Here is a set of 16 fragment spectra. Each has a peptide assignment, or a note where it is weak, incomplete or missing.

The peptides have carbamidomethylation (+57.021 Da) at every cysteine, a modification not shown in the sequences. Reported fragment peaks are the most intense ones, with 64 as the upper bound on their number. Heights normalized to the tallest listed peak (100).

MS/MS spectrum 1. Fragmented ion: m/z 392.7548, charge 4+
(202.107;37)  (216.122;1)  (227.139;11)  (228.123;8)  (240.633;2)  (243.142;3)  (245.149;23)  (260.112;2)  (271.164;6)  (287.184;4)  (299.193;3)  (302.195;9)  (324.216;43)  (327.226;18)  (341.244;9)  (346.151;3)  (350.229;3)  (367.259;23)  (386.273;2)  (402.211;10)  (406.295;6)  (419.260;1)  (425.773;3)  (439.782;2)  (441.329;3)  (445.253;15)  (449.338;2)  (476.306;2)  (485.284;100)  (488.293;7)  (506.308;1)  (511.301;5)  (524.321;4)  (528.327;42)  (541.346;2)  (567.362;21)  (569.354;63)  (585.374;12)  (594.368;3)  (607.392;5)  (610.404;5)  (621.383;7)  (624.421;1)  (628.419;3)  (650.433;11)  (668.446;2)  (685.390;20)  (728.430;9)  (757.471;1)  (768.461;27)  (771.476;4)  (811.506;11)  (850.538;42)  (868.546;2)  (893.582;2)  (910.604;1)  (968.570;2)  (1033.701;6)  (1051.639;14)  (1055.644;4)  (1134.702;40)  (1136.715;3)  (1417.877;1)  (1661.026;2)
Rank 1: unidentified
Precursor neutral mass: 1566.990 Da

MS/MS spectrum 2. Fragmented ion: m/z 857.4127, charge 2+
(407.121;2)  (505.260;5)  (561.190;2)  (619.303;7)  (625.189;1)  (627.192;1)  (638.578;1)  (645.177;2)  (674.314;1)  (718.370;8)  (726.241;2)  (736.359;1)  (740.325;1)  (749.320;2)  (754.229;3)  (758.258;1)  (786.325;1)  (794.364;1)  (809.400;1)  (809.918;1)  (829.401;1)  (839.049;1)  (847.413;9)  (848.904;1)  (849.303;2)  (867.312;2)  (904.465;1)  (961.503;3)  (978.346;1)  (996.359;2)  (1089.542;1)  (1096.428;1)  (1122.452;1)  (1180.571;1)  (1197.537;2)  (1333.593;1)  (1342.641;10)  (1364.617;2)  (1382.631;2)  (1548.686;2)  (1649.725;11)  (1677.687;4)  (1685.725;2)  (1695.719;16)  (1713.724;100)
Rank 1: no reliable match
Precursor neutral mass: 1712.811 Da

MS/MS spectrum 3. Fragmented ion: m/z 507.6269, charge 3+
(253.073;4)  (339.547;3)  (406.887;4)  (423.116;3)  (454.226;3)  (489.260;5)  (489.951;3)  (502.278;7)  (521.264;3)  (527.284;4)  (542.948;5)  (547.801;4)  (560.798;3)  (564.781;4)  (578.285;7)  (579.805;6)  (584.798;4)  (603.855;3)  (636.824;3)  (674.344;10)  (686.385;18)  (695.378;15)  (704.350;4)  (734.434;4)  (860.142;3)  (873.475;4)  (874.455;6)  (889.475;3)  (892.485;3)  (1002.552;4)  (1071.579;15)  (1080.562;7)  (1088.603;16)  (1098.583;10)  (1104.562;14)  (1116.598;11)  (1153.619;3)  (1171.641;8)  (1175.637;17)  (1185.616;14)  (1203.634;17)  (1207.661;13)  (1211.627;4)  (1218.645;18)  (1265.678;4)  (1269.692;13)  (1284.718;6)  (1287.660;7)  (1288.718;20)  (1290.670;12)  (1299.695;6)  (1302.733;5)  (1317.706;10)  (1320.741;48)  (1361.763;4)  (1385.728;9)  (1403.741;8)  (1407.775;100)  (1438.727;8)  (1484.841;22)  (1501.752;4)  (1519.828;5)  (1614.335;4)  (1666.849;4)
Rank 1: no confident match
Precursor neutral mass: 1519.859 Da

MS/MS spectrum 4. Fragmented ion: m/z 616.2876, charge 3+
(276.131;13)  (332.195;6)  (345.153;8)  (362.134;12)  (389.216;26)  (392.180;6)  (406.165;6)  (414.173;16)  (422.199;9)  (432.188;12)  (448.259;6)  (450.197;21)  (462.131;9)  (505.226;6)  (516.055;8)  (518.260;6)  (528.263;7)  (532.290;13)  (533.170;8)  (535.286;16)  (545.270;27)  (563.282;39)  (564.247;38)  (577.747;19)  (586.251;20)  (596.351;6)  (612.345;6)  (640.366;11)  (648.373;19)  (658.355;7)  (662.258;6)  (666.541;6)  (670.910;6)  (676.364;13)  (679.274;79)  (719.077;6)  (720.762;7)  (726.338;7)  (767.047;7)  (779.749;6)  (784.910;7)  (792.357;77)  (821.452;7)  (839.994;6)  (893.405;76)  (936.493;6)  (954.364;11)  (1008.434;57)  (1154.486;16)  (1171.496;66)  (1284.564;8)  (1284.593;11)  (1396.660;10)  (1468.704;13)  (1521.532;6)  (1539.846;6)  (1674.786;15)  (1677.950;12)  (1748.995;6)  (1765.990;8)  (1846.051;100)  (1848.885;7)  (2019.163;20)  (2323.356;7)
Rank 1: NSFTLEATFCGSTLGNK (confidence 50%)
Precursor neutral mass: 1845.841 Da
What each peak is: b4-H2O (432.19), b4 (450.20), a5 (535.29), b5-H2O (545.27), b5 (563.28), y7-H2O (658.36), y7 (676.36), b10-NH3 (1154.49), b10 (1171.50), y12 (1284.59)

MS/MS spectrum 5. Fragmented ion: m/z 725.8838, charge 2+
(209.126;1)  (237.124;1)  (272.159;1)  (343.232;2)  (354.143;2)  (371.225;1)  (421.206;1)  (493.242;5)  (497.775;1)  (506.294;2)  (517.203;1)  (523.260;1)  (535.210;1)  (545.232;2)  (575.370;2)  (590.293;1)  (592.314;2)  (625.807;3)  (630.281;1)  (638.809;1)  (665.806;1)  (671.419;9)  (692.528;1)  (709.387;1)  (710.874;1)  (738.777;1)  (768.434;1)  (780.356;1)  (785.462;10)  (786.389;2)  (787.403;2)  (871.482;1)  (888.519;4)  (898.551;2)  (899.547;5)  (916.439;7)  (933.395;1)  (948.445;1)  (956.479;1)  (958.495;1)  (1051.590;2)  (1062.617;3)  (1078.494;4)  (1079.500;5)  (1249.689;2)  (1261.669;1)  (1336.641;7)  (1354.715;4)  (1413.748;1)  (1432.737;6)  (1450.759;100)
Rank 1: no reliable match
Precursor neutral mass: 1449.753 Da

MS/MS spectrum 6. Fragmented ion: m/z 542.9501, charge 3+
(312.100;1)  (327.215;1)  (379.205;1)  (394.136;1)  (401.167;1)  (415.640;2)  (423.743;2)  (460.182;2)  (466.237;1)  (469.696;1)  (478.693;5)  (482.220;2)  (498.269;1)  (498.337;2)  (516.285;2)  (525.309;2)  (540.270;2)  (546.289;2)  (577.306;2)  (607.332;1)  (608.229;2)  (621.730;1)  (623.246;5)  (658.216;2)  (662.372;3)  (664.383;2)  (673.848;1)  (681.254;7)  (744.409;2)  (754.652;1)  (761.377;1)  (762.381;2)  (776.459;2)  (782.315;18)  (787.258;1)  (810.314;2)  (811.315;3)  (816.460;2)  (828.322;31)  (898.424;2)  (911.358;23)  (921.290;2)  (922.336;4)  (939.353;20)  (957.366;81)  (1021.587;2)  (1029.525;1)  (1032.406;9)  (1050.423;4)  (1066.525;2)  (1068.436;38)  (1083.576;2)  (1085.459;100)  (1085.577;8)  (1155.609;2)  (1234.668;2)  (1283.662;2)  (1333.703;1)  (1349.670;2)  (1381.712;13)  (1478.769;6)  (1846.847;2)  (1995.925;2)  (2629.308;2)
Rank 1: no reliable match
Precursor neutral mass: 1625.828 Da

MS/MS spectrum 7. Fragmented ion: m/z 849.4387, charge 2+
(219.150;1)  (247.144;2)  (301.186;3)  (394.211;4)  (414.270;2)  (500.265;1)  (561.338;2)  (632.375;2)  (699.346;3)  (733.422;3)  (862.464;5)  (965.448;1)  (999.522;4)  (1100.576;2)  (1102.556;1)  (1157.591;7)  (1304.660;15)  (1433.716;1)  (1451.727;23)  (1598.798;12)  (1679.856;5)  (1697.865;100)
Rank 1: not identified
Precursor neutral mass: 1696.863 Da

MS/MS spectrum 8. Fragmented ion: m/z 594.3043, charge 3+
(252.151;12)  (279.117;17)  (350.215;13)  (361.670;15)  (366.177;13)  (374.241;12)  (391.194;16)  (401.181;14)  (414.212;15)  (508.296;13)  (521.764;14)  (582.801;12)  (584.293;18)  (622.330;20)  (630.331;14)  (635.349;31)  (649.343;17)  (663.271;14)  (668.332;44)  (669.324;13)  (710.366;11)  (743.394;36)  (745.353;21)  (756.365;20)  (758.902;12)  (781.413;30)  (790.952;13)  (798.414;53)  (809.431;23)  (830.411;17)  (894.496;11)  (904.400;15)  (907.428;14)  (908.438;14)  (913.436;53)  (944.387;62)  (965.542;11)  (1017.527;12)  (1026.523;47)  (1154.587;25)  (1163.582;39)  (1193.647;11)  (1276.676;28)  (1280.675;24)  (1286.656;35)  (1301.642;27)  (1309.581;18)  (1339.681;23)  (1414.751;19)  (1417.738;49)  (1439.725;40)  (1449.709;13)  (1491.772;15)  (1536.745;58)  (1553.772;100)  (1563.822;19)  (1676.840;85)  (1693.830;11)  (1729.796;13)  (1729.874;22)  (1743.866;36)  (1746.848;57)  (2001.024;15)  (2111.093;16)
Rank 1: no confident match
Precursor neutral mass: 1779.891 Da

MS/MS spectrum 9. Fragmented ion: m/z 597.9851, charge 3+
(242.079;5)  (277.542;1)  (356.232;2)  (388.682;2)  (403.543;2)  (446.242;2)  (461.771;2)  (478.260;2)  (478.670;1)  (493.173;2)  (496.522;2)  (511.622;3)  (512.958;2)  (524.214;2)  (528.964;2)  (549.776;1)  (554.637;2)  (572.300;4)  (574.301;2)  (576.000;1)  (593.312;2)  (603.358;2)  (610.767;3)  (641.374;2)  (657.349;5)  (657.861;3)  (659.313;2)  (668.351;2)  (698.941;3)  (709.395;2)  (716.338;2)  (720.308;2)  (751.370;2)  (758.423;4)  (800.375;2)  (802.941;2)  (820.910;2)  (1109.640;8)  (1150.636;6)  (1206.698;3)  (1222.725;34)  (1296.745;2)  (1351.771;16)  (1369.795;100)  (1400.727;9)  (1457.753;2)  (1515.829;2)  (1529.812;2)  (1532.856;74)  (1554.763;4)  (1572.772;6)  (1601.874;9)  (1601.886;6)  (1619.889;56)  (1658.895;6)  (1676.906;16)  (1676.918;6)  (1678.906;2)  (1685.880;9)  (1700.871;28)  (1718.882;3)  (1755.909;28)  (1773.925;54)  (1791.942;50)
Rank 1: unassigned
Precursor neutral mass: 1790.933 Da

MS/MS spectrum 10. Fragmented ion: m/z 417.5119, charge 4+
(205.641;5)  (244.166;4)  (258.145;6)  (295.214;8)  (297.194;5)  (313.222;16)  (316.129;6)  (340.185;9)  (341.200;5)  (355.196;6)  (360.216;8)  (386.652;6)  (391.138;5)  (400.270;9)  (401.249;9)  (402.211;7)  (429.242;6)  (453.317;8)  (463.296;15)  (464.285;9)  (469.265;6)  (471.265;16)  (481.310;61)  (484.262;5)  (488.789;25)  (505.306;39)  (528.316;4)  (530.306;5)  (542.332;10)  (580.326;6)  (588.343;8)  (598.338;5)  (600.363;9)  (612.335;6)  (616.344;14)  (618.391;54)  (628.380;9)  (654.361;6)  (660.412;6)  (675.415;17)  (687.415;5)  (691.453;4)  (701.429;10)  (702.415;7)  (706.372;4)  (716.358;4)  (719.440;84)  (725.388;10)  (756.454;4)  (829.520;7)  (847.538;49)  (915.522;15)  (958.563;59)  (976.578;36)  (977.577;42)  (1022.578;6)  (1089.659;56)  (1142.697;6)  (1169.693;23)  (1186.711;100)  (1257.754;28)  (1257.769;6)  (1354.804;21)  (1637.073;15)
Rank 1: no reliable match
Precursor neutral mass: 1666.018 Da

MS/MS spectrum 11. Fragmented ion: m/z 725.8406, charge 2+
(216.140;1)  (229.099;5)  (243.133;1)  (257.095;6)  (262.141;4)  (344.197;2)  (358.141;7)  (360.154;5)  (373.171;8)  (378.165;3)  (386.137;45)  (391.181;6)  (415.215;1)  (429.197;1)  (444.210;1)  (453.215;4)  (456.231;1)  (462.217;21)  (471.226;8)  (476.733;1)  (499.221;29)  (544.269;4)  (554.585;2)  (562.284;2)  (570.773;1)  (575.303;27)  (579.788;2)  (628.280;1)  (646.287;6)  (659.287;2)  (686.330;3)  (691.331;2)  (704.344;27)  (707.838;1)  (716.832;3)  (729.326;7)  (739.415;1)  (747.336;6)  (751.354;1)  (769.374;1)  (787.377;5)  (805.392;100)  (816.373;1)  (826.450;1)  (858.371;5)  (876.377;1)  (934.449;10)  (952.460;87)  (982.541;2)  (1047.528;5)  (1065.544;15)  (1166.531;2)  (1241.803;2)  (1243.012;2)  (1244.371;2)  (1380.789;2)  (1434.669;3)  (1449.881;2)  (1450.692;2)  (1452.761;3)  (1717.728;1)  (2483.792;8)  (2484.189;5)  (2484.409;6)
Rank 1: unidentified
Precursor neutral mass: 1449.667 Da

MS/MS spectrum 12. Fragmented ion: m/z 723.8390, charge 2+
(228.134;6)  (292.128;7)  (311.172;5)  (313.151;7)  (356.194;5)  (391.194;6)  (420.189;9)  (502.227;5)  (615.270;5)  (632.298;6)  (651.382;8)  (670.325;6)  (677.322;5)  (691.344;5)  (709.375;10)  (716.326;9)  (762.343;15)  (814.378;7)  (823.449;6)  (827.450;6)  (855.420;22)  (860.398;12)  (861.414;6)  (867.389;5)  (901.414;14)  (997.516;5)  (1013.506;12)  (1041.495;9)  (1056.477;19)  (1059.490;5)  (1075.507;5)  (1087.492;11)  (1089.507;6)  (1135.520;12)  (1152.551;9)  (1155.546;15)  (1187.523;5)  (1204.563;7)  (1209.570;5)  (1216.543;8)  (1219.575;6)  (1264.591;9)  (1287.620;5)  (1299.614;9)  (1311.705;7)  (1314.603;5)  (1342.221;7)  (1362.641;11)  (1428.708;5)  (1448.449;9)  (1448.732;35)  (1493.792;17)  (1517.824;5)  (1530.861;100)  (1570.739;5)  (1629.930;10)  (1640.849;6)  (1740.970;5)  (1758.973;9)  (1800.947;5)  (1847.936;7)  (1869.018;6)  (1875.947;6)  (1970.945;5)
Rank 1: none found
Precursor neutral mass: 1445.663 Da

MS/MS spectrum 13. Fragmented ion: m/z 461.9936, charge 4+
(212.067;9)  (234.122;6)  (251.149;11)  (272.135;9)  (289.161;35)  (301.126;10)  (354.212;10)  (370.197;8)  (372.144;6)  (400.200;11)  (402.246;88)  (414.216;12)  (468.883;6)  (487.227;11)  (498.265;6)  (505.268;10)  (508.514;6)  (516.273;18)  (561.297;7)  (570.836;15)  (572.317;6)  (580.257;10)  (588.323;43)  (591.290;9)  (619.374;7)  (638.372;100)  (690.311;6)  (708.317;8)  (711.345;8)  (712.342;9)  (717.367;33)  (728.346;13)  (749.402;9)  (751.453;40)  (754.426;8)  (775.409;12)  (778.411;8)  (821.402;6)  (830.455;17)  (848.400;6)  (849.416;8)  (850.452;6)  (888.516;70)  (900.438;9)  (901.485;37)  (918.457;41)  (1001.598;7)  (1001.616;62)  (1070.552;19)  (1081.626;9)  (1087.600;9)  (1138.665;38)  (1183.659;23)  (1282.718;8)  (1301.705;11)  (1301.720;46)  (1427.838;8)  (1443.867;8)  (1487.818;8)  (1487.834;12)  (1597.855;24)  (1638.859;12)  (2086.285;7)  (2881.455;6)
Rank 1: not identified
Precursor neutral mass: 1843.945 Da

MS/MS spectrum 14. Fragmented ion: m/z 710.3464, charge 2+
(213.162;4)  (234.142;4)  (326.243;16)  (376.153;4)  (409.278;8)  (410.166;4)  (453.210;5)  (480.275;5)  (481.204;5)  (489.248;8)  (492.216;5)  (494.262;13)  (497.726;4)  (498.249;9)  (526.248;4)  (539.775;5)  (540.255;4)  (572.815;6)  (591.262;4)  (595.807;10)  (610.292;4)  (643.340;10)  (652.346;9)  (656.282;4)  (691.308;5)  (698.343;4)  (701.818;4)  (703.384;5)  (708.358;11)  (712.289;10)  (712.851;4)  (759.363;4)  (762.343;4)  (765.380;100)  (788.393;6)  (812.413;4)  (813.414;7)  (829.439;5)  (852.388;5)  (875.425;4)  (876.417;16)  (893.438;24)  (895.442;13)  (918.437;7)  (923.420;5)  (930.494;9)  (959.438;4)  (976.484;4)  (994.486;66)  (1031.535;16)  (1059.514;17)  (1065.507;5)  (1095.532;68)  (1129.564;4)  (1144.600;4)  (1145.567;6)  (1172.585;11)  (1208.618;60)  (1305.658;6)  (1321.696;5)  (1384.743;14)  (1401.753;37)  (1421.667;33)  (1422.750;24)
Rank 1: unassigned
Precursor neutral mass: 1418.678 Da

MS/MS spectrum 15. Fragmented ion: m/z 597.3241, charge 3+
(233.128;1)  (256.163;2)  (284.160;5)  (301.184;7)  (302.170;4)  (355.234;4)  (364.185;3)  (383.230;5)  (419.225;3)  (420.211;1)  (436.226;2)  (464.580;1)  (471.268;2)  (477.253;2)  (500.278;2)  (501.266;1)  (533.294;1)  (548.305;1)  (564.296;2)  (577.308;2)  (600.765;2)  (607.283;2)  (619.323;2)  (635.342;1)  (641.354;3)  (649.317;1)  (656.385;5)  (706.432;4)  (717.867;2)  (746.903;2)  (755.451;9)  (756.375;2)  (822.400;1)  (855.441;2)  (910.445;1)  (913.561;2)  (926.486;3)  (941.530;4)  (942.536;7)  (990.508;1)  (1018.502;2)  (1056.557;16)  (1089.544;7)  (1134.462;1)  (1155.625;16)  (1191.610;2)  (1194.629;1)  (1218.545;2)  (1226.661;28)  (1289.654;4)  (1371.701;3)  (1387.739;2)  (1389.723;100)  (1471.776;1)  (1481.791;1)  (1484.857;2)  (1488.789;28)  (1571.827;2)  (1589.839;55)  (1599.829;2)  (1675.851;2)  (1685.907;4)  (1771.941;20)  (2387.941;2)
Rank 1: none found
Precursor neutral mass: 1788.950 Da

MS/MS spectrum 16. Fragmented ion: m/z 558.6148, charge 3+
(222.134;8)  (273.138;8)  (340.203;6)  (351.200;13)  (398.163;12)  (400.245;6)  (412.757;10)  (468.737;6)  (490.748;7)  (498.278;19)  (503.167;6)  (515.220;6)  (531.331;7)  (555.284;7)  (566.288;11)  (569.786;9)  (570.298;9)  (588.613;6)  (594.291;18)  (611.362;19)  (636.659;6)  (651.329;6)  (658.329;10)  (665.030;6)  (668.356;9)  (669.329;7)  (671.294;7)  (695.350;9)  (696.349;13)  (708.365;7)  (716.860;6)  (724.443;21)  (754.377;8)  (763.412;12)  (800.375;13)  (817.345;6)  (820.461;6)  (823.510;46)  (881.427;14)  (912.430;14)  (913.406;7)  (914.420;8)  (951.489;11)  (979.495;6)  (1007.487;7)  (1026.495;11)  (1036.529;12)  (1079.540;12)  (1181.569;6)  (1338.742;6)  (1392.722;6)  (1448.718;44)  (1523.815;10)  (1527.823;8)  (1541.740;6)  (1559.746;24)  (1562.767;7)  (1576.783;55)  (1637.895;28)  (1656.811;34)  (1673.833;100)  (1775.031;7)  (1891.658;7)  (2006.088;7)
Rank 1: not identified
Precursor neutral mass: 1672.823 Da

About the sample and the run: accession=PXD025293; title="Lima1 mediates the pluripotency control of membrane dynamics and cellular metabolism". Origin (species): Mus musculus. The proteins had been digested by trypsin. Acquisition was done on timsTOF Pro. Fragment m/z values are singly charged equivalents where a charge could be assigned, and as recorded otherwise.